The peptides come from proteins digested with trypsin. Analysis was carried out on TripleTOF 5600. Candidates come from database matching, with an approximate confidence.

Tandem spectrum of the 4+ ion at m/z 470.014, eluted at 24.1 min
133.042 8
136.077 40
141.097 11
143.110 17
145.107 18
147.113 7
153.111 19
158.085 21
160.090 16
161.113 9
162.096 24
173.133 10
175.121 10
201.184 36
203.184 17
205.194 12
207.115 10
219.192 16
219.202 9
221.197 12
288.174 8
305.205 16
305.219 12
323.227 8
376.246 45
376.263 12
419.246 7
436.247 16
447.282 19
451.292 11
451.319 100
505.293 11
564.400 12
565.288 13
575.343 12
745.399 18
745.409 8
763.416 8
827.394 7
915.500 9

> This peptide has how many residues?
It has 12 residues.

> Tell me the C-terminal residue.
Lysine (K)

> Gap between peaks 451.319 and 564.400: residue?
Difference 113.081, in line with leucine or isoleucine (L/I) (residue mass 113.084).

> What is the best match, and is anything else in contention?
[+304.2054]-AAQTSVAYGC[+57.0215]IK[+304.2054] (confidence 99%)

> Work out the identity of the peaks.
451.32 [y1], 564.40 [y2], 376.25 [b1], 447.28 [b2], 575.34 [b3], 763.42 [b5], 745.41 [b5-H2O], 915.50 [b7-H2O], 133.04 [C(cam) immonium], 136.08 [Y immonium]

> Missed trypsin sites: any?
Zero.

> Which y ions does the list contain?
y1 and y2.